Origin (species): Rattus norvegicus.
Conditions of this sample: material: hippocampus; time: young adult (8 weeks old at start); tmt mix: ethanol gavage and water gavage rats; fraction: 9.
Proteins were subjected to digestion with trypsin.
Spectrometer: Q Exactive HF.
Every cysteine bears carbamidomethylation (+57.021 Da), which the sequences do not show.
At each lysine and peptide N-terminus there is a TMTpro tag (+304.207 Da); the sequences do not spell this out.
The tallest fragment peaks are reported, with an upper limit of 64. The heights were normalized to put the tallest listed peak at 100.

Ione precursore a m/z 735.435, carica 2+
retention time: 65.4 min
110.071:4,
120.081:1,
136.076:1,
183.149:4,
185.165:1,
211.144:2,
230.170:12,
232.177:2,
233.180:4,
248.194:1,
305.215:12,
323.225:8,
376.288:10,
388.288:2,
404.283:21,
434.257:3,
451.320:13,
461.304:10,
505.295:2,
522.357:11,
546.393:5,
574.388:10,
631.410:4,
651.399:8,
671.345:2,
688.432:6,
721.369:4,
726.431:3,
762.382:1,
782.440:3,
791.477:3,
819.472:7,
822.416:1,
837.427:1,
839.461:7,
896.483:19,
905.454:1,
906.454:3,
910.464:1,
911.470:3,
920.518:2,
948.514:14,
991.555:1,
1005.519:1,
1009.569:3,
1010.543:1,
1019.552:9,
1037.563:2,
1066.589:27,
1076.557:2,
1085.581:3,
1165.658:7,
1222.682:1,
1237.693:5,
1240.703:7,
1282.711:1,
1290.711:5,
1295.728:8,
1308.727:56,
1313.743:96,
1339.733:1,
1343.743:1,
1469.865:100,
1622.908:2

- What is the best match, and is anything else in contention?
  VGLGGMEAK
ID confidence: 99%
Competing matches: -

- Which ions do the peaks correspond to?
  305.215 intact tag, 376.288 a_1, 404.283 b_1, 451.320 y_1, 461.304 b_2, 522.357 y_2, 546.393 a_3, 574.388 b_3, 631.410 b_4, 651.399 y_3, 688.432 b_5, 726.431 precursor-H2O(2+), 782.440 y_4, 791.477 a_6, 819.472 b_6, 839.461 y_5, 896.483 y_6, 920.518 a_7, 948.514 b_7, 991.555 y_7-H2O, 1009.569 y_7, 1019.552 b_8, 1066.589 y_8, 1469.865 precursor

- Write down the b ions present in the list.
  b1, b2, b3, b4, b5, b6, b7 and b8.